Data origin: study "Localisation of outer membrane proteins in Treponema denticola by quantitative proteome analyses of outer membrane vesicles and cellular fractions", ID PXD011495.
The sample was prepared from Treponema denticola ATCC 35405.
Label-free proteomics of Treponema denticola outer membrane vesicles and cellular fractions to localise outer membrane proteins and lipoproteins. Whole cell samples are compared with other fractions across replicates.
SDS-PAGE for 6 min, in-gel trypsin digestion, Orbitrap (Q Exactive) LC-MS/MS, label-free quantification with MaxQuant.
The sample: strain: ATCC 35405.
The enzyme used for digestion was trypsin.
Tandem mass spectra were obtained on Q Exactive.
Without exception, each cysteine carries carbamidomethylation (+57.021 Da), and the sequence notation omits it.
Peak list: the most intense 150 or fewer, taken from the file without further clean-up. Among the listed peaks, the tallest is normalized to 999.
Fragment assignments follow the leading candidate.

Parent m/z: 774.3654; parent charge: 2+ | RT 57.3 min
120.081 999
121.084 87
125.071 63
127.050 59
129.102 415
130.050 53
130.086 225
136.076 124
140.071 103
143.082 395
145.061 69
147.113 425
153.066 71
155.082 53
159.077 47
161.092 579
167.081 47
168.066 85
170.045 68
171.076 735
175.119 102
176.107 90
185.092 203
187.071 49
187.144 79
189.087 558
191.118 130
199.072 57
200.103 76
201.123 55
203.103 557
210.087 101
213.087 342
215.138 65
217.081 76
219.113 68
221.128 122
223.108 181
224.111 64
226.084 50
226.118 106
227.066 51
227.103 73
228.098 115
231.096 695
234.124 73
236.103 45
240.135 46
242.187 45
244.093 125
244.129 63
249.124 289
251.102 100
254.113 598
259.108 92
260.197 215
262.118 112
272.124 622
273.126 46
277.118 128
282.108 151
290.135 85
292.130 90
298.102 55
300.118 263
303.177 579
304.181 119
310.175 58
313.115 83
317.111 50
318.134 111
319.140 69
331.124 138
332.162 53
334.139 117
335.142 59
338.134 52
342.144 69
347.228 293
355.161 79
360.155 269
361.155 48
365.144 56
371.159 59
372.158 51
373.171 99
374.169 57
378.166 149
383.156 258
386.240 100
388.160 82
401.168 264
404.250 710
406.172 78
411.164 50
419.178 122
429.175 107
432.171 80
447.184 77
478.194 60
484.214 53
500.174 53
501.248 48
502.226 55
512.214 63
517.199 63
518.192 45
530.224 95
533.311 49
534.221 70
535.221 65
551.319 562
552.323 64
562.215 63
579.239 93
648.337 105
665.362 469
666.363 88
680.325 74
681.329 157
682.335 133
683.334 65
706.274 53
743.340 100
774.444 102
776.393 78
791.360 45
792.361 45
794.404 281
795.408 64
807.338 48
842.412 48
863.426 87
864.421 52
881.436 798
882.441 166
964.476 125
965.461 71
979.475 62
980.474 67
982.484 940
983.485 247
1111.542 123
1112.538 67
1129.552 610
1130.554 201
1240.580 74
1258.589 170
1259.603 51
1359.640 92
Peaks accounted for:
| m/z | ion |
|---|---|
| 147.113 | y1 |
| 260.197 | y2 |
| 347.228 | y3 |
| 404.250 | y4 |
| 551.319 | y5 |
| 665.362 | y6 |
| 794.404 | y7 |
| 881.436 | y8 |
| 982.484 | y9 |
| 1129.552 | y10 |
| 1258.589 | y11 |
| 1359.640 | y12 |
| 680.325 | y12²⁺ |
| 189.087 | b2 |
| 290.135 | b3 |
| 419.178 | b4 |
| 129.102 | y1-H2O |
| 130.086 | y1-NH3 |
| 242.187 | y2-H2O |
| 386.240 | y4-H2O |
| 533.311 | y5-H2O |
| 648.337 | y6-NH3 |
| 776.393 | y7-H2O |
| 863.426 | y8-H2O |
| 964.476 | y9-H2O |
| 965.461 | y9-NH3 |
| 1111.542 | y10-H2O |
| 1240.580 | y11-H2O |
| 171.076 | b2-H2O |
| 272.124 | b3-H2O |
| 401.168 | b4-H2O |
| 161.092 | a2 |
| 127.050 | internal-GS-H2O |
| 145.061 | internal-GS |
| 199.072 | internal-SE-H2O |
| 201.123 | internal-SL |
| 203.103 | internal-TE-CO |
| 213.087 | internal-TE-H2O |
| 217.081 | internal-SE |
| 221.128 | internal-FT-CO |
| 226.084 | internal-EN-H2O |
| 231.096 | internal-TE |
| 234.124 | internal-NF-CO |
| 244.093 | internal-EN |
| 249.124 | internal-FT |
| 259.108 | internal-EF-H2O |
| 262.118 | internal-NF |
| 277.118 | internal-EF |
| 292.130 | internal-FGS |
| 313.115 | internal-SEN-H2O |
| 319.140 | internal-NFG |
| 331.124 | internal-SEN |
| 360.155 | internal-TEF-H2O |
| 378.166 | internal-TEF |
| 406.172 | internal-NFGS |
| 432.171 | internal-TSEN |
| 478.194 | internal-SENF |
| 120.081 | immonium F |
| 121.084 | immonium F M+1 |
| 273.126 | b3-H2O M+1 |
| 361.155 | internal-TEF-H2O M+1 |
| 552.323 | y5 M+1 |
| 666.363 | y6 M+1 |
| 795.408 | y7 M+1 |
| 882.441 | y8 M+1 |
| 983.485 | y9 M+1 |
| 1112.538 | y10-H2O M+1 |
| 1130.554 | y10 M+1 |
| 1259.603 | y11 M+1 |
Putative peptide: TSTEFTSENFGSLK - 0.99
Modifications: none
Elemental formula: C67H102N16O26
Mass error: +0.7 ppm
Share of listed intensity explained: 67%
From protein: Lipoprotein, putative (TDE_1404, Q73MV3)
Position in protein: 326-339
Taxon: Treponema denticola
Order not shown by the fragments: T1-S2